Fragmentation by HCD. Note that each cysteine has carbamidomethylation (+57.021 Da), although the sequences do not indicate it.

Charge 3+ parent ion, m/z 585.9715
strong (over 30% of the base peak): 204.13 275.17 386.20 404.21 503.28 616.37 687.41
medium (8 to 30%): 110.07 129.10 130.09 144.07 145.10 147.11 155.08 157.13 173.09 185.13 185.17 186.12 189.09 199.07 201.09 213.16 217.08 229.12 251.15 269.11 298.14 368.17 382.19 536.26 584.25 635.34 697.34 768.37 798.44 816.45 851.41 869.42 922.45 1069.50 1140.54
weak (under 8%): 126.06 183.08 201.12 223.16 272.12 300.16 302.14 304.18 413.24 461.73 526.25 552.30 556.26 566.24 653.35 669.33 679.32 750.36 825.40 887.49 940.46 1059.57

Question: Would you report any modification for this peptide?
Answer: No.

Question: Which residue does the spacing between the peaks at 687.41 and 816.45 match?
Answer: Difference 129.04, in line with glutamate (E) (residue mass 129.04).

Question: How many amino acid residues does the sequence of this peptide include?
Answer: 17 residues.

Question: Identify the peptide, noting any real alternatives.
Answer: DTVMHLATAEALVEAGK
Confidence in the match: firm, 99%

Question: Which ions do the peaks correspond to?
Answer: 147.11 -> y1+; 204.13 -> y2+; 275.17 -> y3+; 404.21 -> y4+; 503.28 -> y5+; 616.37 -> y6+; 687.41 -> y7+; 816.45 -> y8+; 887.49 -> y9+; 1059.57 -> y11+; 217.08 -> b2+; 584.25 -> b5+; 697.34 -> b6+; 768.37 -> b7+; 869.42 -> b8+; 940.46 -> b9+; 1069.50 -> b10+; 1140.54 -> b11+; 129.10 -> y1-H2O+; 130.09 -> y1-NH3+; 186.12 -> y2-H2O+; 386.20 -> y4-H2O+; 798.44 -> y8-H2O+; 199.07 -> b2-H2O+; 298.14 -> b3-H2O+; 566.24 -> b5-H2O+; 679.32 -> b6-H2O+; 750.36 -> b7-H2O+; 851.41 -> b8-H2O+; 922.45 -> b9-H2O+; 461.73 -> b9-H2O++; 526.25 -> b10-H2O++; 189.09 -> a2+; 556.26 -> a5+; 145.10 -> internal AT-CO; 155.08 -> internal AT-H2O; 157.13 -> internal LA-CO; 173.09 -> internal AT; 183.08 -> internal AE-H2O; 185.13 -> internal LA; 185.17 -> internal LV-CO; 201.09 -> internal AE; 201.12 -> internal TV; 213.16 -> internal LV; 223.16 -> internal HL-CO; 229.12 -> internal VE; 251.15 -> internal HL; 269.11 -> internal MH; 272.12 -> internal AEA; 300.16 -> internal VEA; 302.14 -> internal TAE; 368.17 -> internal VMH; 382.19 -> internal MHL; 413.24 -> internal EALV; 110.07 -> imm(H)

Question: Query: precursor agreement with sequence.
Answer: Theoretical m/z = 585.9697, thus error = +3.1 ppm.

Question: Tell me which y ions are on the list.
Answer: y1, y2, y3, y4, y5, y6, y7, y8, y9 and y11.